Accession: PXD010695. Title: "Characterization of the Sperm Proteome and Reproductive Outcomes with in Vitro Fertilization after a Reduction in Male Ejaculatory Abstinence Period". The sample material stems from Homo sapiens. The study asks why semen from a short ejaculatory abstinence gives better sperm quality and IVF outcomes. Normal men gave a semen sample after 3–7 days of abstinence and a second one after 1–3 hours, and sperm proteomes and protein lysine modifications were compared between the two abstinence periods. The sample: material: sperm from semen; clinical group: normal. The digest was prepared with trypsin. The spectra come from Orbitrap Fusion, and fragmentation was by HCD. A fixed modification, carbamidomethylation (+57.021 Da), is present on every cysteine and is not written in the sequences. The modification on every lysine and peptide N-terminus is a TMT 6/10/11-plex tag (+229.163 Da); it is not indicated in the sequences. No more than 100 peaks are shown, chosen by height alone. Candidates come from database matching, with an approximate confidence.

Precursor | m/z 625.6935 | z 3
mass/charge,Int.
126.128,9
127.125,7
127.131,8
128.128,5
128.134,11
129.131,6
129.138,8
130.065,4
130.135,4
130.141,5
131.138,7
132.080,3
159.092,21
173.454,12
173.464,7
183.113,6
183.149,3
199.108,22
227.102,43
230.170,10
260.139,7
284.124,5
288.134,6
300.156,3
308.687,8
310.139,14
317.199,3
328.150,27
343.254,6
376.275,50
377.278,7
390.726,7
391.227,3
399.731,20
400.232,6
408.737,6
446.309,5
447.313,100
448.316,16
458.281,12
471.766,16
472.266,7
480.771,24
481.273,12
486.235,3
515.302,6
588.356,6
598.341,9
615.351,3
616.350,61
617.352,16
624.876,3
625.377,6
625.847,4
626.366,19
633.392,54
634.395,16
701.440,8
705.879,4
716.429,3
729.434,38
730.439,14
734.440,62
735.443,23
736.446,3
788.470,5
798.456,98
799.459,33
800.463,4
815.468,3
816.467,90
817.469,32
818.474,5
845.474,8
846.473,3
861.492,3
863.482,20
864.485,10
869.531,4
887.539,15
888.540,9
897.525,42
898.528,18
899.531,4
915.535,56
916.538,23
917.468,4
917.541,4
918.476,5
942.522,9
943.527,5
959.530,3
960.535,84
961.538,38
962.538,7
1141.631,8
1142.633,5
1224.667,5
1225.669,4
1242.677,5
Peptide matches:
#1 IDGTISVPETWAK (0.99)
Mods: only the fixed ones
Chemical formula: C80[13C]8H141N17[15N]2O25
Theoretical neutral mass: 1874.0555 Da
Error: +1.7 ppm
Share of listed intensity explained: 90%
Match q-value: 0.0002
Protein match: Tektin-5 (TEKT5, Q96M29)
Observed mass: 1874.059 Da
Stretches of unproven order: none
Fragment assignments: 126.128 -> tag reporter | 127.125 -> tag reporter | 127.131 -> tag reporter | 128.128 -> tag reporter | 128.134 -> tag reporter | 129.131 -> tag reporter | 129.138 -> tag reporter | 130.135 -> tag reporter | 130.141 -> tag reporter | 131.138 -> tag reporter | 159.092 -> Imm-W | 199.108 -> internal-PE-28 | 227.102 -> internal-PE | 230.170 -> whole tag | 260.139 -> internal-TW-28 | 288.134 -> internal-TW | 308.687 -> y3-17^2 | 310.139 -> internal-PET-18 | 317.199 -> y3^2 | 328.150 -> internal-PET | 343.254 -> b1 | 376.275 -> y1 | 377.278 -> y1 M+1 | 447.313 -> y2 | 448.316 -> y2 M+1 | 458.281 -> b2 | 471.766 -> y6-18^2 | 472.266 -> y6-18^2 M+1 | 480.771 -> y6^2 | 481.273 -> y6^2 M+1 | 515.302 -> b3 | 588.356 -> a4 | 598.341 -> b4-18 | 616.350 -> b4 | 617.352 -> b4 M+1 | 633.392 -> y3 | 634.395 -> y3 M+1 | 701.440 -> a5 | 716.429 -> y4-18 | 729.434 -> b5 | 730.439 -> b5 M+1 | 734.440 -> y4 | 735.443 -> y4 M+1 | 736.446 -> y4 M+2 | 788.470 -> a6 | 798.456 -> b6-18 | 799.459 -> b6-18 M+1 | 800.463 -> b6-18 M+2 | 816.467 -> b6 | 817.469 -> b6 M+1 | 818.474 -> b6 M+2 | 845.474 -> y5-18 | 846.473 -> y5-18 M+1 | 863.482 -> y5 | 864.485 -> y5 M+1 | 887.539 -> a7 | 888.540 -> a7 M+1 | 897.525 -> b7-18 | 898.528 -> b7-18 M+1 | 899.531 -> b7-18 M+2 | 915.535 -> b7 | 916.538 -> b7 M+1 | 917.541 -> b7 M+2 | 942.522 -> y6-18 | 943.527 -> y6-18 M+1 | 960.535 -> y6 | 961.538 -> y6 M+1 | 962.538 -> y6 M+2 | 1141.631 -> b9 | 1142.633 -> b9 M+1 | 1224.667 -> b10-18 | 1225.669 -> b10-18 M+1 | 1242.677 -> b10